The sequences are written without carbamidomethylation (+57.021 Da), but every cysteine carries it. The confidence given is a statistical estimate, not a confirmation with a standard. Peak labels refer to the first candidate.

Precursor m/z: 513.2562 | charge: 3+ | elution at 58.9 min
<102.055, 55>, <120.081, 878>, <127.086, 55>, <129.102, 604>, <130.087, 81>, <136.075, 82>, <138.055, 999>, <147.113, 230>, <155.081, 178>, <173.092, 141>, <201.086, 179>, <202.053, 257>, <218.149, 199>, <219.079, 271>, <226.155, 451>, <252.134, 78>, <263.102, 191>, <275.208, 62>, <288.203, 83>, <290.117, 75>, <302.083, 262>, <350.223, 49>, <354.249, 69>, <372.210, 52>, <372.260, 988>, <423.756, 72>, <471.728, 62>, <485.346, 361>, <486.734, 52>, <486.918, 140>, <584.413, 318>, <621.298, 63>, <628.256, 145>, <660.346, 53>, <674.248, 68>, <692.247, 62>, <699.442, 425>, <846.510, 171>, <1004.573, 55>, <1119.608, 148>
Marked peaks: 372.260 y3, 120.081 immonium F, 129.102 y1-H2O, 226.155 int. PK, 699.442 y6, 485.346 y4, 584.413 y5, 219.079 b2, 147.113 y1, 263.102 int. FD, 201.086 int. AE, 155.081 b2-CH4SO, 846.510 y7, 1119.608 y10, 628.256 b7-CH4SO, 173.092 int. AE-CO, 130.087 y1-NH3, 290.117 b3, 423.756 y7^2+, 354.249 y3-H2O, 674.248 b7-H2O, 275.208 y2, 692.247 b7, 1004.573 y9, 102.055 immonium E, 660.346 y12^2+, 350.223 y6^2+
Suggested sequence: AM(ox)AEDGTFDVLPKK
Estimated probability: 0.99
Next best: none found
Modified residues: oxidation on M2
Chemical formula: C67H108N16O23S
Calculated monoisotopic mass: 1536.7494 Da
Backbone bonds with an ion: 11 of 13
Residues whose order the peaks leave open: A1-M2, G6-T7

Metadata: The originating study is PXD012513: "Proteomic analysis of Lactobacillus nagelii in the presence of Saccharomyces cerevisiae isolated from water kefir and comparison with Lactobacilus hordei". Conditions of this sample: organism: Liquorilactobacillus hordei; strain: TMW 1.1822; material: whole culture cells; treatment: none (single culture); time: 10 hour; medium: water kefir medium. Protease for the digest: trypsin. The spectra come from Q Exactive HF, and fragmentation was by HCD.